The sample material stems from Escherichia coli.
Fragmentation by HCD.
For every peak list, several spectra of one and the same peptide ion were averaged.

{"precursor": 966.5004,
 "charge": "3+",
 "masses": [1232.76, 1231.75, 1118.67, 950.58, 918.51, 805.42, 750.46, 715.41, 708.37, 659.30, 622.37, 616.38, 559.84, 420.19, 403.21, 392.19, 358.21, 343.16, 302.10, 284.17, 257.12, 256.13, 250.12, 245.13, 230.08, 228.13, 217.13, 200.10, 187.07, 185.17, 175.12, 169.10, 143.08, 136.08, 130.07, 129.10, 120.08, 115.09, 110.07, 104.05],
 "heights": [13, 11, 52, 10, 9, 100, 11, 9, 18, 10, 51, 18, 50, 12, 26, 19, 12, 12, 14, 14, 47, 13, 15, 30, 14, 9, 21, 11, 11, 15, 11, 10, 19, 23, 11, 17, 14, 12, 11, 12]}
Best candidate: AANYPFIADDM[Oxidation]DNLVLPASLKPLQHK
Posterior probability: 90%
PTMs: oxidation on M11; Chemical formula: C131H205N33O39S; Cleavages seen: 9 of 25; Species: Escherichia coli; Order taken from the database: P5-V15, P17-A18, S19-L20, P22-Q24, H25-K26
Peak labels: 284.17 (y2); 622.37 (y5); 750.46 (y6); 950.58 (y8); 1118.67 (y10); 559.84 (y10(2+)); 1231.75 (y11); 616.38 (y11(2+)); 143.08 (b2); 257.12 (b3); 420.19 (b4); 129.10 (y1-18); 115.09 (a2); 392.19 (a4); 169.10 (int. PA); 187.07 (int. AD); 217.13 (int. PF-28); 228.13 (int. NL); 230.08 (int. DN); 245.13 (int. PF); 256.13 (int. PAS); 302.10 (int. ADD); 343.16 (int. DNL); 358.21 (int. PFI); 659.30 (int. PFIADD); 104.05 (immonium M); 110.07 (immonium H); 120.08 (immonium F); 136.08 (immonium Y); 1232.76 (y11 isotope)